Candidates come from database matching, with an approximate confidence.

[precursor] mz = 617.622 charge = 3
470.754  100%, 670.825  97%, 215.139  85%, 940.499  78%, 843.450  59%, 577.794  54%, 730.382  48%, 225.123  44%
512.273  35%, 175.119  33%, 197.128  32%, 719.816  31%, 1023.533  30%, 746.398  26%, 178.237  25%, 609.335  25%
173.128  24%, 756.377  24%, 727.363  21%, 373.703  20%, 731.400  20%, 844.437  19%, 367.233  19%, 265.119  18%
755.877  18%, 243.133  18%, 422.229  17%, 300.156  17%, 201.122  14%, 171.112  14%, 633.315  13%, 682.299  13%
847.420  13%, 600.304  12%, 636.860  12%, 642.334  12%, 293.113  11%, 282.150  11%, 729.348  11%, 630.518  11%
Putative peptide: ELGLGEMT(ph)PPHGTLYR (0.99)
Elemental formula: C78H124N21O27PS
Theoretical neutral mass: 1849.8434 Da
Matched intensity: 73%
Bonds covered: 8 of 15
Protein's organism: Mus musculus
Measured neutral mass: 1849.844 Da
Stretches of unproven order: E1-L2, G5-T8, G12-Y15
Assigned peaks: 171.112 internal-LG | 175.119 y1+ | 215.139 a2+ | 225.123 b2-H2O+ | 243.133 b2+ | 282.150 b3-H2O+ | 300.156 b3+ | 373.703 y6++ | 422.229 y7++ | 470.754 y8++ | 512.273 y9-H3PO4++ | 577.794 y10-H3PO4++ | 609.335 y5+ | 670.825 y12-H3PO4++ | 682.299 y11-H2O++ | 719.816 y12++ | 727.363 y13-H3PO4++ | 746.398 y6+ | 755.877 y14-H3PO4++ | 756.377 y14-H3PO4++ M+1 | 843.450 y7+ | 940.499 y8+ | 1023.533 y9-H3PO4+

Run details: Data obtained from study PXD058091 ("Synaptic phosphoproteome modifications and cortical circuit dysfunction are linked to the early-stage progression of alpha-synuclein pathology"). Material from Mus musculus was analysed. Sample conditions: strain: C57; material: sensorimotor cortex homogenate; treatment: alpha-synuclein preformed fibrils; time: 3 months post-injection; extract: phosphopeptide enrichment (PolyMAC). The proteins had been digested by trypsin. Tandem mass spectra were obtained on Orbitrap Fusion Lumos by means of HCD fragmentation.